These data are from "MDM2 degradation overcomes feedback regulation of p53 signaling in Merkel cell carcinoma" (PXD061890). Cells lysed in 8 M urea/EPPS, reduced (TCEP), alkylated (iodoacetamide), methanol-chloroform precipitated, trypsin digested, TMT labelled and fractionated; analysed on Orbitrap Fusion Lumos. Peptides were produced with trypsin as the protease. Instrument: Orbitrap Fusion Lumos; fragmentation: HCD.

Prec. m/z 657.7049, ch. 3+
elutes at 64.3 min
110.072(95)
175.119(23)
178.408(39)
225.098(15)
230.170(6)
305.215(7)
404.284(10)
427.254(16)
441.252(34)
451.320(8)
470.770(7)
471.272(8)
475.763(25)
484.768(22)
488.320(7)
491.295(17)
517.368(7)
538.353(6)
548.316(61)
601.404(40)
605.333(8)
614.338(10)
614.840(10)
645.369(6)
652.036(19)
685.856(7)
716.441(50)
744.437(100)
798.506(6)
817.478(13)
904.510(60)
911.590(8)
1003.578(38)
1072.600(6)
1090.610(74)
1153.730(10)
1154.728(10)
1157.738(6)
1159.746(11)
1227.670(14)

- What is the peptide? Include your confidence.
  (tmtpro)-WGPVHSVSTDISLLR
Probability: 0.99

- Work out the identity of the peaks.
  110.072 imm(H), 175.119 y1, 225.098 int(HS), 305.215 intact tag, 441.252 b5 2+, 475.763 b6-H2O 2+, 484.768 b6 2+, 488.320 y4, 491.295 b1, 548.316 b2, 601.404 y5, 605.333 y11-H2O 2+, 614.338 y11 2+, 614.840 y11 2+ isotope, 645.369 b3, 652.036 parent-NH3 3+, 685.856 b10 2+, 716.441 a4, 744.437 b4, 817.478 y7, 904.510 y8, 1003.578 y9, 1072.600 y10-H2O, 1090.610 y10, 1227.670 y11